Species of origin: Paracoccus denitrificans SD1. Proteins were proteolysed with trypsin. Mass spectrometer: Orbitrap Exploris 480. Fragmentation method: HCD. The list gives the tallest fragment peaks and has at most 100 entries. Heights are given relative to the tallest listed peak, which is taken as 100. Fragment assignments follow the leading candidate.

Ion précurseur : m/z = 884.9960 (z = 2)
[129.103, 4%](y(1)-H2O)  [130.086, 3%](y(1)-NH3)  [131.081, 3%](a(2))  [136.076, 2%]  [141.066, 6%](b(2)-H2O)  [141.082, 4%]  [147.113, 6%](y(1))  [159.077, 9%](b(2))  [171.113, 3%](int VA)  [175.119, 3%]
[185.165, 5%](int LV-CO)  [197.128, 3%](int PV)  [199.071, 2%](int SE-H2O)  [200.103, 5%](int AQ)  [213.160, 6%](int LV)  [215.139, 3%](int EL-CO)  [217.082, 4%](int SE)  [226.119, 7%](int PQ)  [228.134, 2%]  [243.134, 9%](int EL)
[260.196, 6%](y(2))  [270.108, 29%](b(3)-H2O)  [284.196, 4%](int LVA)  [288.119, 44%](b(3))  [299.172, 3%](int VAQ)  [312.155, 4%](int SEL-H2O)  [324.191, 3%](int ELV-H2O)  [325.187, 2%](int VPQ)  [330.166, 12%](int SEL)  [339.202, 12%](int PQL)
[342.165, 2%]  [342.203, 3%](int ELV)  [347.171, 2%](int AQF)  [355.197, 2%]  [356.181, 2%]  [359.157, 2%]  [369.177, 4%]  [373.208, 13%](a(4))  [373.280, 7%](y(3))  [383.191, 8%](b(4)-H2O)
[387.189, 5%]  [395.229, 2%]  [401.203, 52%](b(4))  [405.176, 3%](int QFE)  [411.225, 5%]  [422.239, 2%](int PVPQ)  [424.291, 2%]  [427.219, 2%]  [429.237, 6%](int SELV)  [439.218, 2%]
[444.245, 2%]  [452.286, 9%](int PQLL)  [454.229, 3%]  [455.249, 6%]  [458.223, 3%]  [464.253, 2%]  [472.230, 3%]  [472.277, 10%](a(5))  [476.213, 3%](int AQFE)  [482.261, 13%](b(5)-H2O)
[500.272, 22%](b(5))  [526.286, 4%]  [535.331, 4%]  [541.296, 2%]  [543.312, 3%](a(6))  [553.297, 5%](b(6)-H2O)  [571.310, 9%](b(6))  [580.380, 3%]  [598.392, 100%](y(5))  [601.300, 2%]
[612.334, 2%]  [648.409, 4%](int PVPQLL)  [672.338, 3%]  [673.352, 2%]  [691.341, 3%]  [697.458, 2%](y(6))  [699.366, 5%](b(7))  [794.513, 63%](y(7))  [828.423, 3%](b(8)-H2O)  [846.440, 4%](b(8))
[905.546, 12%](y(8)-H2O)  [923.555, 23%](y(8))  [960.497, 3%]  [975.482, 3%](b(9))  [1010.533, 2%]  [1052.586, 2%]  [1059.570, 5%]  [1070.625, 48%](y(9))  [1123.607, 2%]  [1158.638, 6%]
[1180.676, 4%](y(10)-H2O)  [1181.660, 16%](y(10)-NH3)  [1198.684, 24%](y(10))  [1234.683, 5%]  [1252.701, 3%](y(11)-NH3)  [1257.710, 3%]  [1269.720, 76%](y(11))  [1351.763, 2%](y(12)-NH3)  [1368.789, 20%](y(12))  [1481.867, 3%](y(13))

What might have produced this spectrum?
1) ASELVAQFEPVPQLLK	0.99
Likely also present: AAAGELVVVDSLNIAEAK/2 at m/z 885.49, with 612.334 -> b(7), 960.497 -> y(9), 1059.570 -> y(10), 1158.638 -> y(11), 1257.710 -> y(12)